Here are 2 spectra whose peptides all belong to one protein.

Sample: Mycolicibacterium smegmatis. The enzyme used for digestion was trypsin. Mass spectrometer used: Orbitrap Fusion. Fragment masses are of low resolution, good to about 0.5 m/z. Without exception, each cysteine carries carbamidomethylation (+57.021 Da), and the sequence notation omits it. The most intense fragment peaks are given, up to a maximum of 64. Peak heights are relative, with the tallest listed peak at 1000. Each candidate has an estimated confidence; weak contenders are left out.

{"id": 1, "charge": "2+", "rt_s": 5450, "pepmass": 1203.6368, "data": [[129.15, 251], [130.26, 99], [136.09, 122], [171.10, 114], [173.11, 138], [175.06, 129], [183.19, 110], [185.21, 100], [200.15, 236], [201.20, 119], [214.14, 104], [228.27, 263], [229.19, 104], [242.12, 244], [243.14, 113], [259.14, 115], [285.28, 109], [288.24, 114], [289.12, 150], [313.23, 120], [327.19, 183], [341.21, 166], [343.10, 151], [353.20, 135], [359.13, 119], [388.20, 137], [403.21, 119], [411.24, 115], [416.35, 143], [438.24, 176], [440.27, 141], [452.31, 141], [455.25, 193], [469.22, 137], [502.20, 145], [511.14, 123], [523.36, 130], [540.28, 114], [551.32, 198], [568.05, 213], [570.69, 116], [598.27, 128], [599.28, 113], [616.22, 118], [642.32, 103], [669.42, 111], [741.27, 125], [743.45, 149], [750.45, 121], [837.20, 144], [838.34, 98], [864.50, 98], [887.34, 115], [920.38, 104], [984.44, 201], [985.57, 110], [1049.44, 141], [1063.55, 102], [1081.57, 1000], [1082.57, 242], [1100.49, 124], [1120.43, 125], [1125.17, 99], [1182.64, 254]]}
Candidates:
- GAIVNISSIGAQITPPGSGYYAAAK: confident, 99%
Interpreted peaks:
m/z 289.12: y3
m/z 523.36: y5
m/z 743.45: y7
m/z 887.34: y9
m/z 984.44: y10
m/z 1081.57: y11
m/z 1182.64: y12
m/z 129.15: b2
m/z 242.12: b3
m/z 341.21: b4
m/z 455.25: b5
m/z 200.15: y2-H2O
m/z 343.10: y4-NH3
m/z 1063.55: y11-H2O
m/z 438.24: b5-NH3
m/z 551.32: b6-NH3
m/z 214.14: a3
m/z 313.23: a4
m/z 540.28: a6
m/z 136.09: Imm-Y
m/z 985.57: y10 isotope
m/z 1082.57: y11 isotope

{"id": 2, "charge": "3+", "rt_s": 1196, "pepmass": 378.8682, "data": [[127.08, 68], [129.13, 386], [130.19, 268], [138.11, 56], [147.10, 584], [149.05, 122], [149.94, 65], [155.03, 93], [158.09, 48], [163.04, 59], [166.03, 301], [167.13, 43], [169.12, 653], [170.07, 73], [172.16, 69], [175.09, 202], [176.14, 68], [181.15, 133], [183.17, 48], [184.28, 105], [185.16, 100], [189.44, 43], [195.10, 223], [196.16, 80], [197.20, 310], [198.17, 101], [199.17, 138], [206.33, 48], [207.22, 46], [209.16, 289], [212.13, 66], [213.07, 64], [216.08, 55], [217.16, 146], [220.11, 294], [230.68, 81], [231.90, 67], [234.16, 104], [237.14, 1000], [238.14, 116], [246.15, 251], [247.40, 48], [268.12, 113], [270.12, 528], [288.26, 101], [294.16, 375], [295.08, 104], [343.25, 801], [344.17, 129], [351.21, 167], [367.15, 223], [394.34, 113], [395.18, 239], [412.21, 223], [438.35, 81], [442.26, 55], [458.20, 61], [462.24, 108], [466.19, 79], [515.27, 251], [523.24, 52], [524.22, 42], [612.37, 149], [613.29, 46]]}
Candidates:
- VHGTQPGDPVK: confident, 99%
Interpreted peaks:
m/z 147.10: y1
m/z 246.15: y2
m/z 343.25: y3
m/z 172.16: y3^2+
m/z 458.20: y4
m/z 515.27: y5
m/z 612.37: y6
m/z 237.14: b2
m/z 294.16: b3
m/z 395.18: b4
m/z 523.24: b5
m/z 129.13: y1-H2O
m/z 209.16: a2
m/z 613.29: y6 isotope

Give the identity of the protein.
Short chain dehydrogenase (MSMEG_2026, A0QU00).

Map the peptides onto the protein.
GAIVNISSIGAQITPPGSGYYAAAK (127-151), VHGTQPGDPVK (213-223).

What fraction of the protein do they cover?
36 of the 276 residues, or 13%.